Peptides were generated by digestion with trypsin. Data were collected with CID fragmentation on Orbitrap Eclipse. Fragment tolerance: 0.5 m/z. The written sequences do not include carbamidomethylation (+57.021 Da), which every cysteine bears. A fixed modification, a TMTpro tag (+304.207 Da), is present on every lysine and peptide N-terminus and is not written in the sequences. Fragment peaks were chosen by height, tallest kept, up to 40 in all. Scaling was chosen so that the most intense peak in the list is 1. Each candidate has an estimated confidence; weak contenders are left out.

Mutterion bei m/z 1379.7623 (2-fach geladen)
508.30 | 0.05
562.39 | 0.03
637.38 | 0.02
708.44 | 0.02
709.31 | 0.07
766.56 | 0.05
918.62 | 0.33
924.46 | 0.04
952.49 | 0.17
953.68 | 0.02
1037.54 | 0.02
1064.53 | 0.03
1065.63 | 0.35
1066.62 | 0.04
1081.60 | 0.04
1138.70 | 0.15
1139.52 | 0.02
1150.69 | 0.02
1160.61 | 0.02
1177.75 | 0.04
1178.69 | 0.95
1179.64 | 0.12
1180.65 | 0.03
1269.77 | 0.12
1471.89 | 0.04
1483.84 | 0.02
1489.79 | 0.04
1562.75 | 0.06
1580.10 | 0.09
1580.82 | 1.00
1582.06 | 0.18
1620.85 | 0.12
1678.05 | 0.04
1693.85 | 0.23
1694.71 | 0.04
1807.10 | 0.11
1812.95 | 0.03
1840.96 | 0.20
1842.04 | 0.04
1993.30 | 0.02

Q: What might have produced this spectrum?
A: QEFGWIIPTLMGYPLAEGK
Probability correct: 99%
Could also be: none found

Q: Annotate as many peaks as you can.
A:
- 508.30: y_2
- 637.38: y_3
- 708.44: y_4
- 918.62: y_6
- 1081.60: y_7
- 1138.70: y_8
- 1269.77: y_9
- 1483.84: y_11
- 1580.82: y_12
- 1693.85: y_13
- 1807.10: y_14
- 1993.30: y_15
- 562.39: b_2
- 709.31: b_3
- 766.56: b_4
- 952.49: b_5
- 1065.63: b_6
- 1178.69: b_7
- 1489.79: b_10
- 1620.85: b_11
- 1678.05: b_12
- 1840.96: b_13
- 1064.53: y_7-NH3
- 1562.75: y_12-H2O
- 1160.61: b_7-H2O
- 1471.89: b_10-H2O
- 924.46: a_5
- 1037.54: a_6
- 1150.69: a_7
- 1812.95: a_13
- 953.68: b_5 M+1
- 1066.62: b_6 M+1
- 1139.52: y_8 M+1
- 1179.64: b_7 M+1
- 1694.71: y_13 M+1
- 1842.04: b_13 M+1

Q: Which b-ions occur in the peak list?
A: b2, b3, b4, b5, b6, b7, b10, b11, b12 and b13.

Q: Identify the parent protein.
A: Carboxylesterase 1D (Ces1d, Q8VCT4), residues 352 to 370.

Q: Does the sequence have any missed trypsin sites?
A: There are none.

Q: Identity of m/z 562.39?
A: The identity of the m/z 562.39 peak is b_2: the first 2 residues (QE), charge 1+.